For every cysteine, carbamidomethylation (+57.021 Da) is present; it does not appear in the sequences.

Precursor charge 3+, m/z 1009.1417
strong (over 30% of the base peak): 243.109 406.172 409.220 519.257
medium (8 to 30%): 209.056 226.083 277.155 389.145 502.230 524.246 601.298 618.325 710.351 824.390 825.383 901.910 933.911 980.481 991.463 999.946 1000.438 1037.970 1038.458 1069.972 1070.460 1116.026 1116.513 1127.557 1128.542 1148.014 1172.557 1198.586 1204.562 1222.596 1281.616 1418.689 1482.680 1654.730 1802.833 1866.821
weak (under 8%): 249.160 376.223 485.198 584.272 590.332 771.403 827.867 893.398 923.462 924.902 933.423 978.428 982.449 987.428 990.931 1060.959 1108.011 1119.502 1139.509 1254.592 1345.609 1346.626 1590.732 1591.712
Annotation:
- 226.083: b2-NH3
- 243.109: b2
- 249.160: int. YL-CO
- 277.155: int. YL
- 376.223: int. YLV
- 389.145: b3-NH3
- 406.172: b3
- 409.220: y3
- 502.230: b4-NH3
- 519.257: b4
- 524.246: y4
- 590.332: a5
- 601.298: b5-NH3
- 618.325: b5
- 710.351: y6
- 771.403: b7-NH3
- 824.390: y7
- 827.867: y15²⁺
- 901.910: y17-CH4SO²⁺
- 923.462: y8
- 924.902: y17-H2O²⁺
- 933.911: y17²⁺
- 980.481: y9
- 990.931: y18²⁺
- 1037.970: y20-CH4SO²⁺
- 1060.959: y20-H2O²⁺
- 1069.972: y20²⁺
- 1119.502: y21²⁺
- 1127.557: y10
- 1139.509: y22-NH3²⁺
- 1148.014: y22²⁺
- 1172.557: y23-CH4SO²⁺
- 1198.586: y11
- 1204.562: y23²⁺
- 1281.616: y12-CH4SO
- 1345.609: y12
- 1418.689: y13-CH4SO
- 1482.680: y13
- 1590.732: y15-CH4SO
- 1654.730: y15
- 1866.821: y17
Top candidate: NQYLVLGVGTNPN(+0.98)GDHM(+15.99)AFGVNSVDSFR
Confidence: 95%
Backbone bonds with an ion: 20 of 27
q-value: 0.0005
Order not fixed by the main ion series: N1-Q2, G9-T10, P12-N13, G14-D15, S23-V24, S26-R28

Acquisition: The sample was sourced from Bombyx mori. Protein digestion was performed with trypsin. The mass spectrometer used was Orbitrap Exploris 480, with HCD as the fragmentation method.